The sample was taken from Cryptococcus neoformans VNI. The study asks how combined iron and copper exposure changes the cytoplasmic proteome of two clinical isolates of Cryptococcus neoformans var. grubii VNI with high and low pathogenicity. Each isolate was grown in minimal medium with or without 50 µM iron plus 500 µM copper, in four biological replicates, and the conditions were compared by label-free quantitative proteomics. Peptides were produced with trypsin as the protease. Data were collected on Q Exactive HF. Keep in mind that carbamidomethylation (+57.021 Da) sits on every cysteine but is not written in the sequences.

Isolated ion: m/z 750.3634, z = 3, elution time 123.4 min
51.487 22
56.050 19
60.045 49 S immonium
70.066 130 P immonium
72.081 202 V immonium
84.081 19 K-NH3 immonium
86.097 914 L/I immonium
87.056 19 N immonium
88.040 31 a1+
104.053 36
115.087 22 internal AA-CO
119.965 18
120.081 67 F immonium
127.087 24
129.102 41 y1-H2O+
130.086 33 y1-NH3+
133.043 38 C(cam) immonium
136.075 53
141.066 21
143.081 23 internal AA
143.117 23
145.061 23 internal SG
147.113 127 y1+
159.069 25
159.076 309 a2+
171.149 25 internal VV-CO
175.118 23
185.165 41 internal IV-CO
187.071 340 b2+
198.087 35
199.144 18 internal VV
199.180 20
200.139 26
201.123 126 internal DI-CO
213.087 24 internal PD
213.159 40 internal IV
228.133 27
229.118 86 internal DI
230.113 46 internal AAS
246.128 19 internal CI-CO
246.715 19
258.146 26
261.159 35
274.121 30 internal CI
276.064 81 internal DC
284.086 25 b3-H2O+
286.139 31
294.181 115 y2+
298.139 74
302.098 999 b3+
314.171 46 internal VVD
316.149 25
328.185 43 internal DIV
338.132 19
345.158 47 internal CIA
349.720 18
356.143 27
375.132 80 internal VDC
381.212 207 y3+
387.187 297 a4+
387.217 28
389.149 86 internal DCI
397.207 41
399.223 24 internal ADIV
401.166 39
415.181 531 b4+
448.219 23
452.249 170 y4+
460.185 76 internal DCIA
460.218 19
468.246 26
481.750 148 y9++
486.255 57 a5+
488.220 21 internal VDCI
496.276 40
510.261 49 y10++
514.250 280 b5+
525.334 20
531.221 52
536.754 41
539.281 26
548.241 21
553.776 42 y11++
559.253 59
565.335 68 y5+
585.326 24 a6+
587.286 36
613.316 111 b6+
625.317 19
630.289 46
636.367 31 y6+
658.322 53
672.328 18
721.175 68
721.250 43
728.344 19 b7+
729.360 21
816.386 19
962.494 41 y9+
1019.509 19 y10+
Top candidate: DADIVVDCIAASGPDNALASFK
Assignment confidence: 99%
Mass error: +0.1 ppm; Bond coverage: 15 of 21; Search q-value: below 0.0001; Protein match: NAD-dependent epimerase/dehydratase domain-containing protein (CNAG_01081, J9VTM0); Location: 68-89; Protein's organism: Cryptococcus neoformans; Measured neutral mass: 2248.068 Da; Residues the ladder does not order: D1-A2, C8-A11, P14-N16